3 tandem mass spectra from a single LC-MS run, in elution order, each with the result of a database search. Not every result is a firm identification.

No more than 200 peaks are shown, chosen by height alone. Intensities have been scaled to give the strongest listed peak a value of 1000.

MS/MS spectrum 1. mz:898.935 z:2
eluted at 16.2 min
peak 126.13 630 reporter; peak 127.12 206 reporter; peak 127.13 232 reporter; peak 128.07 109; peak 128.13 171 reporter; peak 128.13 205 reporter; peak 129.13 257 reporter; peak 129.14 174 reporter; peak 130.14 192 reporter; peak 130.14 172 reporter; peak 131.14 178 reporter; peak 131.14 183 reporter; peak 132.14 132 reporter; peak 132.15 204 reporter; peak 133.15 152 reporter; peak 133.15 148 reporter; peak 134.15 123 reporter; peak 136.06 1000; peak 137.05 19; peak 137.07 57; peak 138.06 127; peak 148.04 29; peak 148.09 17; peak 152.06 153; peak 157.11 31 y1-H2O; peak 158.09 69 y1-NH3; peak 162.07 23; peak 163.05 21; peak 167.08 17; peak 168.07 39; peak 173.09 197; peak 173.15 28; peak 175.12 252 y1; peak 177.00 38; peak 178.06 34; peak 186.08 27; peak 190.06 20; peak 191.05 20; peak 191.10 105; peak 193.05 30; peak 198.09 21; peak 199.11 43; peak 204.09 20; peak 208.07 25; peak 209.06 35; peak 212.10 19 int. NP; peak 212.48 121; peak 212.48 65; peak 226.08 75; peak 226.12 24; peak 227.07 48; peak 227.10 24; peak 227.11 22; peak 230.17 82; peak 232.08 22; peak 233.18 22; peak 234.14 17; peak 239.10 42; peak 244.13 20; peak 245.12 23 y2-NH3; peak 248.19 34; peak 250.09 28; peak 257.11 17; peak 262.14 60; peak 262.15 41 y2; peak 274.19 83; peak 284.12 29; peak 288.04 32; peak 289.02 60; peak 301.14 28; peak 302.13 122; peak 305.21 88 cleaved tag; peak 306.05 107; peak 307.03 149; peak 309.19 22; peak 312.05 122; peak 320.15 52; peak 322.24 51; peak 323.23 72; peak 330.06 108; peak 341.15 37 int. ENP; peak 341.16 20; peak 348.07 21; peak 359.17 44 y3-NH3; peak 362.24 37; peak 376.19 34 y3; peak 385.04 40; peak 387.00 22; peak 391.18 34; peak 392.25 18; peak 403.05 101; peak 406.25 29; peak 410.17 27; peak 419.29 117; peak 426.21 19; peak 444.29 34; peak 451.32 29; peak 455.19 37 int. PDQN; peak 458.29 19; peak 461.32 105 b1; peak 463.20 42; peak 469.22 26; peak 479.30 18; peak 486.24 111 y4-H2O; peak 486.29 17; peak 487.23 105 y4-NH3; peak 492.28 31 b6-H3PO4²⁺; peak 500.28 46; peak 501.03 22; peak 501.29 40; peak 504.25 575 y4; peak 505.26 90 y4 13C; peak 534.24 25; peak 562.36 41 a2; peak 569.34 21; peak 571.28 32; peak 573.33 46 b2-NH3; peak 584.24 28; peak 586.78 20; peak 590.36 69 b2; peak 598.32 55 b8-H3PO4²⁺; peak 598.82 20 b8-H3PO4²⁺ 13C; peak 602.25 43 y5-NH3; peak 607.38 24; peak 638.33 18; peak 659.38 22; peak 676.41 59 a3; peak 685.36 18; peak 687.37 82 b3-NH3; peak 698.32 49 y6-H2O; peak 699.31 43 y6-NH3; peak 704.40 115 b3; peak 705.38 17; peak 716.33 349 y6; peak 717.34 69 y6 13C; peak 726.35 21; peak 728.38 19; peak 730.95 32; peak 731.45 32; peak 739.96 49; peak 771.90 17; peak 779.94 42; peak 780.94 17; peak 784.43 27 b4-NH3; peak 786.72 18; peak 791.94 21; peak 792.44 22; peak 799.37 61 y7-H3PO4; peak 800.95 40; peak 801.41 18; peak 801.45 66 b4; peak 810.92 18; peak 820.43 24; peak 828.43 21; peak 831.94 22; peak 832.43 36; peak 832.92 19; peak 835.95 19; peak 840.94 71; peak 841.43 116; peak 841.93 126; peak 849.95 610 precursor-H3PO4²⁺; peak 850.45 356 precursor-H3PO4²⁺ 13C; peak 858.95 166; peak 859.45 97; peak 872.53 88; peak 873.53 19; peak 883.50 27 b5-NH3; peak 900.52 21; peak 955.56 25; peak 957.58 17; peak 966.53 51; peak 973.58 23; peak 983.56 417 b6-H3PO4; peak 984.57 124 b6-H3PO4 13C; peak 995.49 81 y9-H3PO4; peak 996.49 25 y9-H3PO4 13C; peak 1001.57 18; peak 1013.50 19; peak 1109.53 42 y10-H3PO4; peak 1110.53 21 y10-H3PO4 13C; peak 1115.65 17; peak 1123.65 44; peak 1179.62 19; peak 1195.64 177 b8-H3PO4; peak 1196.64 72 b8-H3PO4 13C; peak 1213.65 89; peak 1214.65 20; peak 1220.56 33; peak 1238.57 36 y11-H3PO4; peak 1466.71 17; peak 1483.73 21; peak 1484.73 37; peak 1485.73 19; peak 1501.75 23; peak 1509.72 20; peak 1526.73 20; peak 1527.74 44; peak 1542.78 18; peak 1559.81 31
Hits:
1. [TMTpro]-RENPVT[Phospho]PDQNSR 0.99

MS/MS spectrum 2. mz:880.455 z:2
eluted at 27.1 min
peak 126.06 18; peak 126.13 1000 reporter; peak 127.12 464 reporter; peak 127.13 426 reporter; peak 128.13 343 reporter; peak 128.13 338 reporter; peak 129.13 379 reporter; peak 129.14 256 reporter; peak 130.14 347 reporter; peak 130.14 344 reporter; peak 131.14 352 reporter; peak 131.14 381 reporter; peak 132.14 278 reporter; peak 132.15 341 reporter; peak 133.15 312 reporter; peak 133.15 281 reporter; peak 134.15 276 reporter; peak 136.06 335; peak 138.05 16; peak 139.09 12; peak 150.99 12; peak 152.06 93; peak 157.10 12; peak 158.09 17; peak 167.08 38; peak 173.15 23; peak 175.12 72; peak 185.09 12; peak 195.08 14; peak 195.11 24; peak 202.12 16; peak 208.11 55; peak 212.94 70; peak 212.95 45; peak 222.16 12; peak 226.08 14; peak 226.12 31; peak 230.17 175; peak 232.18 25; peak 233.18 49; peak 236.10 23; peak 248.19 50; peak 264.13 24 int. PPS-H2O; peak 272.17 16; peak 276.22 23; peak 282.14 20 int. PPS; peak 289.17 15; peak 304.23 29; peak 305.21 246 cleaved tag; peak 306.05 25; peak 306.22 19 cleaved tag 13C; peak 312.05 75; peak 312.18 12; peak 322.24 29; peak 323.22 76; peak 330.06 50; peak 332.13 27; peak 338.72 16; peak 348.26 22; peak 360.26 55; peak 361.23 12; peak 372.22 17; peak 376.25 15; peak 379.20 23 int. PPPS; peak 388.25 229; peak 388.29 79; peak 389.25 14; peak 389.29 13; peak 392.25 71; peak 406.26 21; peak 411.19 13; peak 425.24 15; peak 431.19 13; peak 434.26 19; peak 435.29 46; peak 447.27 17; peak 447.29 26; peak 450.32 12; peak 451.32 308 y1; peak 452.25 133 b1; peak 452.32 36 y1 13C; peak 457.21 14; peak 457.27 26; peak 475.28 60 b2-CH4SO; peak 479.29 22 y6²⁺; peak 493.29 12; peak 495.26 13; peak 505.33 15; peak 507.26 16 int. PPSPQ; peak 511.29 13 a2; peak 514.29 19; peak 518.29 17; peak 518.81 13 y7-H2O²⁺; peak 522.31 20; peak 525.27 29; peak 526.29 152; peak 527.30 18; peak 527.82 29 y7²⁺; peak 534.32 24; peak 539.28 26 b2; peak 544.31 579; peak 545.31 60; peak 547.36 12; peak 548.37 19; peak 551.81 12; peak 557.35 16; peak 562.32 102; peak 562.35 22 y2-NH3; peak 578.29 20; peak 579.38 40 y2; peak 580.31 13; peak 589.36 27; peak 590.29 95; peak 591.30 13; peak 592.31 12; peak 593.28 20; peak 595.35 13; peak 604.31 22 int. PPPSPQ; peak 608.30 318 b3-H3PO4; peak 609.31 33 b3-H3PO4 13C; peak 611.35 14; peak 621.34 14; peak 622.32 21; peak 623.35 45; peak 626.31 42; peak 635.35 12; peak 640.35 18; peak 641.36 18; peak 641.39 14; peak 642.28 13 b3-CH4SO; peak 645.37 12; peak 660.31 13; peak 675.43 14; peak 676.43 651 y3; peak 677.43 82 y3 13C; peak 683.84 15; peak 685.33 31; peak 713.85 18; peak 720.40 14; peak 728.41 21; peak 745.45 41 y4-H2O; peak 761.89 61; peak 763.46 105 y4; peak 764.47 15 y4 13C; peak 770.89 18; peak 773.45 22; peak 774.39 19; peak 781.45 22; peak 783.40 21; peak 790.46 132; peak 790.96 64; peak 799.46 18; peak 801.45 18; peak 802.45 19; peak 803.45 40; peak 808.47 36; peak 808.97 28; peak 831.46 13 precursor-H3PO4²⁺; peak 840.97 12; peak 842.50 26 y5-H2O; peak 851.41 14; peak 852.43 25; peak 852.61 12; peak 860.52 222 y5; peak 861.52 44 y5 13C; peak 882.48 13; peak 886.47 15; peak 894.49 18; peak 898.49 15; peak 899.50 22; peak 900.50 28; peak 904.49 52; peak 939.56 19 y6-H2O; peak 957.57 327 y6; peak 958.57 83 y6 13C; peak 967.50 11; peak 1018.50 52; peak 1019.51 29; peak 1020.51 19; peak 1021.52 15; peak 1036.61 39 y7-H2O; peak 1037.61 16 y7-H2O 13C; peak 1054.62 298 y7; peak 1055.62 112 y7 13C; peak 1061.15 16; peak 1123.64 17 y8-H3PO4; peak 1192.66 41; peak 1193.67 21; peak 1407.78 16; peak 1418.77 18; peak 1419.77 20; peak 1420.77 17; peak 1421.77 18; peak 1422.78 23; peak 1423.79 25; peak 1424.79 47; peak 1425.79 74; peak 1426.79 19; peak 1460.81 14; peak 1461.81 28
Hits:
1. [TMTpro]-M[Oxidation]SS[Phospho]PPPSPQK[TMTpro] 0.99

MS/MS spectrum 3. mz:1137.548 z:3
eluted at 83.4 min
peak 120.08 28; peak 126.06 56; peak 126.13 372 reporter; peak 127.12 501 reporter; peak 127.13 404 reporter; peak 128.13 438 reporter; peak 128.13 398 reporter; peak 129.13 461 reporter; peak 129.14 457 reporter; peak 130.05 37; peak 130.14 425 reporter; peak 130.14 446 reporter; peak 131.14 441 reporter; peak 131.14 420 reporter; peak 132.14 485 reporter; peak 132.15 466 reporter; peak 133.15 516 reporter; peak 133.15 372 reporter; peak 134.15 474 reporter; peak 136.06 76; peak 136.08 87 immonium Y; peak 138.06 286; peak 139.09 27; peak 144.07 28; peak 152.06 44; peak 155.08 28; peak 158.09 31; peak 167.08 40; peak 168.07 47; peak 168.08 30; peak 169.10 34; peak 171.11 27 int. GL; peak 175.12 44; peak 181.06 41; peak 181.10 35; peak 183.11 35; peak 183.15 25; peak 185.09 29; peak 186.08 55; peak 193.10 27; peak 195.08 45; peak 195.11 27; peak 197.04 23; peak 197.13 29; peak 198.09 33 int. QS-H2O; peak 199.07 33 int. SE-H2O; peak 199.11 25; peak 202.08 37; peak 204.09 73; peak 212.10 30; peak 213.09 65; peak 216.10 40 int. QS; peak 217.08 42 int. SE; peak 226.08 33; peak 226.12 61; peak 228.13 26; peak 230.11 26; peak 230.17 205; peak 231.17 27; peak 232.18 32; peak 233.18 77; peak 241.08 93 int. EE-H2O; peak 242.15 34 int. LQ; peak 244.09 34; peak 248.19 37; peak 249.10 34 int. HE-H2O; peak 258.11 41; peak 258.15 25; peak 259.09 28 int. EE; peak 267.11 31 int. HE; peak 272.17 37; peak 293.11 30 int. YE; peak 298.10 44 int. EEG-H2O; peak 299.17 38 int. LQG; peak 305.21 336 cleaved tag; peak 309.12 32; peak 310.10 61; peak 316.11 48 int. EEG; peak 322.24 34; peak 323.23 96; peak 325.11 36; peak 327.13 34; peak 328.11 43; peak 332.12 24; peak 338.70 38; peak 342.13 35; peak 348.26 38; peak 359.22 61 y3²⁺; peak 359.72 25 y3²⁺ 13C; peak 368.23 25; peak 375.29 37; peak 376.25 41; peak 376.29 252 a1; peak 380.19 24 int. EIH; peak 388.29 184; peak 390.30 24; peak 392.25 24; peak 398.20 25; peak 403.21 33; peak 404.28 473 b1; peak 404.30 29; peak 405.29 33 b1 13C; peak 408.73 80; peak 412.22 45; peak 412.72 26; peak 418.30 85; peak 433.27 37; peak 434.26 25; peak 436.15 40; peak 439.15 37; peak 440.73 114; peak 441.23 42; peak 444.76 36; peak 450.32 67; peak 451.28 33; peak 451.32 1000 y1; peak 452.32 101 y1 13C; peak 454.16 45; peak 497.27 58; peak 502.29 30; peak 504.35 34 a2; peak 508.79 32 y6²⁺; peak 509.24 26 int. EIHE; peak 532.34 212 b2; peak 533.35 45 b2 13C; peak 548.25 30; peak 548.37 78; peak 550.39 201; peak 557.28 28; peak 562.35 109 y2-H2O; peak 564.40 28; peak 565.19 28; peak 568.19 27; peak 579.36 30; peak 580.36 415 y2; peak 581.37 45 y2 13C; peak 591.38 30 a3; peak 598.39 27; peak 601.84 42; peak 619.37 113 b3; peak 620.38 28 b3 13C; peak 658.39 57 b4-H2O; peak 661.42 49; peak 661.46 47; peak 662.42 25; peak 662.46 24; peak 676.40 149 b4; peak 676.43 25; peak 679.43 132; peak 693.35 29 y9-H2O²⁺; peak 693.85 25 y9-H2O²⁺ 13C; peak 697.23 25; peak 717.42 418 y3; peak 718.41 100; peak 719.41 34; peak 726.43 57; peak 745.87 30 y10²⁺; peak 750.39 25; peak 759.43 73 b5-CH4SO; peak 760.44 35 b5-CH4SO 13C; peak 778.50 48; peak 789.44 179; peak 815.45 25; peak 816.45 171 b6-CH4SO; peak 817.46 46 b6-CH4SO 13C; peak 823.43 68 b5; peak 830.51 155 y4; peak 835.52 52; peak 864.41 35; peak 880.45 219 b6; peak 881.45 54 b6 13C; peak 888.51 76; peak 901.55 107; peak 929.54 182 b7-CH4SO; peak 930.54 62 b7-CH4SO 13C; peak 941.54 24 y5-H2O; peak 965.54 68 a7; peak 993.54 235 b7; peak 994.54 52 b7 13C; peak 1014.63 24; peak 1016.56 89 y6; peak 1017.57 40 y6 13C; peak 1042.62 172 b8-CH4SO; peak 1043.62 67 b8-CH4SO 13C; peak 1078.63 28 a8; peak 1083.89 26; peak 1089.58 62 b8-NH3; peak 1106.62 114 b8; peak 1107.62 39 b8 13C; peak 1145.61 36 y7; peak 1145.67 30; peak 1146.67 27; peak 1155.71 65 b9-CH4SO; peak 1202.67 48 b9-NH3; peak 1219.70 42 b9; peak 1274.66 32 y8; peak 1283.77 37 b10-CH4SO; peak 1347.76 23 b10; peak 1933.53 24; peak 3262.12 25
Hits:
1. [TMTpro]-VQSGM[Oxidation]GLILQGYES[Phospho]GSEEEGEIHEK[TMTpro] 0.35
2. [TMTpro]-VQSGM[Oxidation]GLILQGYESGS[Phospho]EEEGEIHEK[TMTpro] 0.30
3. [TMTpro]-VQSGM[Oxidation]GLILQGY[Phospho]ESGSEEEGEIHEK[TMTpro] 0.30
The fragments leave the site open.

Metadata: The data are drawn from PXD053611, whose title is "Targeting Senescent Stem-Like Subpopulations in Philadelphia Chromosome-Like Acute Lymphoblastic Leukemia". Sample from Mus musculus. The study looks for mechanisms of therapeutic escape in CRLF2-rearranged Ph-like acute lymphoblastic leukemia patient-derived xenografts treated in vivo with the JAK inhibitor ruxolitinib. Leukemia cells harvested at five treatment timepoints from two xenograft models were combined in one TMT16 phosphoproteomics pool. The pool was fractionated, and each run is one fraction. Recorded for this sample: run type: fraction series; material: leukemia cells from xenograft; health: CRLF2-rearranged Ph-like B-cell acute lymphoblastic leukemia; treatment: ruxolitinib in vivo; extract: TiO2 phosphopeptide enrichment; mixed channels: ruxolitinib 0, 3, 7, 28, 56 days in two xenograft models; fraction: 14. The protein sample was treated with trypsin for digestion. Instrument used: Q Exactive HF. Fragmentation used: HCD.